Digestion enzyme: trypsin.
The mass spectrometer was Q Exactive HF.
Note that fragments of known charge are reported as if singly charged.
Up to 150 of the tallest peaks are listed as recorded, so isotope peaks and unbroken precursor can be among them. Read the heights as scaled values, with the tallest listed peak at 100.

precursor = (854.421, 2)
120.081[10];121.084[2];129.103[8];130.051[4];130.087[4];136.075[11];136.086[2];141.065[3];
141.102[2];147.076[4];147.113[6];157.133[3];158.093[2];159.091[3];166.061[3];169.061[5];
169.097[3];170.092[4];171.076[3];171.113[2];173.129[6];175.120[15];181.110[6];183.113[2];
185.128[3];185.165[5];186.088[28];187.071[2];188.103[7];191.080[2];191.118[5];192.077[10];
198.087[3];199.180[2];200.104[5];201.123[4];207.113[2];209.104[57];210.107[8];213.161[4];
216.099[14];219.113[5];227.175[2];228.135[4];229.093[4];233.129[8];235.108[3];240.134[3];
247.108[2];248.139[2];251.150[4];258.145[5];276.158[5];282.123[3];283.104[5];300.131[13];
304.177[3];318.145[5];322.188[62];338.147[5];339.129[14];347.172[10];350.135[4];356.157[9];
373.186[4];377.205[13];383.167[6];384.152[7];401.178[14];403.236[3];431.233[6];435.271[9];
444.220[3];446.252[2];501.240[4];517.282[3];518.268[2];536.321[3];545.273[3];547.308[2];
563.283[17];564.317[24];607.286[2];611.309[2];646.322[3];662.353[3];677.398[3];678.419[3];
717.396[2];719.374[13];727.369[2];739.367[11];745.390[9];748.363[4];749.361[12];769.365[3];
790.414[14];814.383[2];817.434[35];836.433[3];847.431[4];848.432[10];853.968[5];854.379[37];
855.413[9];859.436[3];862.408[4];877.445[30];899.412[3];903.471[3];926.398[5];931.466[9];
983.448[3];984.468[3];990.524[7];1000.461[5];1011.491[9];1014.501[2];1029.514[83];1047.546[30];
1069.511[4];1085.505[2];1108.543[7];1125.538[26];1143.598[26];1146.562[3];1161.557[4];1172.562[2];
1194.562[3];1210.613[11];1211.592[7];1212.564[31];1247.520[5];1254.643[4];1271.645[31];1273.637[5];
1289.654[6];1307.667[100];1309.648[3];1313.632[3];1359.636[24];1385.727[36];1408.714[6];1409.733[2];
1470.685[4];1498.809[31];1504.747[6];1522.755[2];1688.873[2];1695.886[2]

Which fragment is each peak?
y1-18 at 129.103, y1-17 at 130.087, imm Y at 136.075, y1 at 147.113, a2 at 158.093, imm W at 159.091, b2-17 at 169.061, b2 at 186.088, internal SAG-18 at 198.087, internal SAG at 216.099, internal AGV at 228.135, y2-18 at 258.145, y2 at 276.158, b3-18 at 282.123, b3-17 at 283.104, b3 at 300.131, internal PYG at 318.145, a4 at 373.186, y3 at 377.205, b4-18 at 383.167, b4-17 at 384.152, b4 at 401.178, internal PYGL at 431.233, y4-18 at 545.273, y4 at 563.283, y5 at 662.353, y6 at 719.374, y7 at 790.414, y8-18 at 859.436, y8 at 877.445, y9 at 990.524, y10 at 1047.546, y11 at 1210.613, y12-18 at 1289.654, y12 at 1307.667, b13-18 at 1313.632, y13 at 1408.714, y14-18 at 1504.747, y14 at 1522.755

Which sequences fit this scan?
{"ANNTPYGLSAGVWTEK": "99%"}